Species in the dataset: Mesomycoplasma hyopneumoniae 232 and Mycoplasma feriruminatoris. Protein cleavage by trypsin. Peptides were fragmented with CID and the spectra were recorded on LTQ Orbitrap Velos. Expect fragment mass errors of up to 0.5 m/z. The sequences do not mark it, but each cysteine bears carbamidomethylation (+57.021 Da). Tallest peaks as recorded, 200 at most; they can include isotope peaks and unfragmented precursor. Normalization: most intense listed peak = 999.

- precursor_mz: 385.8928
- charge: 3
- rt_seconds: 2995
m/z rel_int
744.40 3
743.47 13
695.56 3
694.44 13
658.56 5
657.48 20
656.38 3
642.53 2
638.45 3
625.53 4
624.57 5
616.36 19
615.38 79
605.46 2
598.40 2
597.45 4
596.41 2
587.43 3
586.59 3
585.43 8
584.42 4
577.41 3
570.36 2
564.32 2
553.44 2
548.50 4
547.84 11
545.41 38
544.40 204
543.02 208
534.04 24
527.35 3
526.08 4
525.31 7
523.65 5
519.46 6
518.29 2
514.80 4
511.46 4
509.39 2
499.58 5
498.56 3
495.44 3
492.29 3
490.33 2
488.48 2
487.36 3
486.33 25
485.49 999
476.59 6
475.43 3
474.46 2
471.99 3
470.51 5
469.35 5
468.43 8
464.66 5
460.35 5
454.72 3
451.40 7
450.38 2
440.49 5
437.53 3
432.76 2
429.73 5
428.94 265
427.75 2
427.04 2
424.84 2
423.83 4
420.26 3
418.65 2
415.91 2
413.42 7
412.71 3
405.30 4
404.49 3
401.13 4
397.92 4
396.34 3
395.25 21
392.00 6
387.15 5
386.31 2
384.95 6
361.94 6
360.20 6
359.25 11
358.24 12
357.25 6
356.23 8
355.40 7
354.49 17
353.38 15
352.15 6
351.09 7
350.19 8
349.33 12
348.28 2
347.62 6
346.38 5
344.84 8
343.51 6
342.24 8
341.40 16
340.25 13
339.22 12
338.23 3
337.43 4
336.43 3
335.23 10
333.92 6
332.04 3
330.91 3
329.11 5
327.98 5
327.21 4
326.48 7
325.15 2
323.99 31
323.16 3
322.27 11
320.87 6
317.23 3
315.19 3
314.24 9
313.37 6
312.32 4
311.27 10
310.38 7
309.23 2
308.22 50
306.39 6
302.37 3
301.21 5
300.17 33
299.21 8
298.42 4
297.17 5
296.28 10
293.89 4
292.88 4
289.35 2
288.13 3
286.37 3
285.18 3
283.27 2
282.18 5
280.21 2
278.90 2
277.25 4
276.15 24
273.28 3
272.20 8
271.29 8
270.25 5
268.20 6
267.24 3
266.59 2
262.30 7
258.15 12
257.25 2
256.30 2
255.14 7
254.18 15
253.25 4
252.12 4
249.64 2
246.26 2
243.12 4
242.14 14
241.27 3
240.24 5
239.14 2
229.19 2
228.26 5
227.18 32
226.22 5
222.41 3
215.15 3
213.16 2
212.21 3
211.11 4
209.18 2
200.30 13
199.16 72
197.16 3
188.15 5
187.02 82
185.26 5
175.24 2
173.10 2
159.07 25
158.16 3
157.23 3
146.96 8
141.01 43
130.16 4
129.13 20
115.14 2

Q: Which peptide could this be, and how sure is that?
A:
#1 ADLIKPLEEK [high]

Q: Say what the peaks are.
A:
ion	m/z
y_2	276.15
y_5	615.38
y_5++	308.22
y_7++	428.94
y_8++	485.49
y_8+++	323.99
y_9++	543.02
b_2	187.02
b_3	300.17
y_9-H2O++	534.04
b_4-H2O	395.25
a_2	159.07
b_4-H2O M+1	396.34
y_5 M+1	616.36

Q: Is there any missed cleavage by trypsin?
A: The peptide contains none.

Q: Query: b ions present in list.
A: b2 and b3.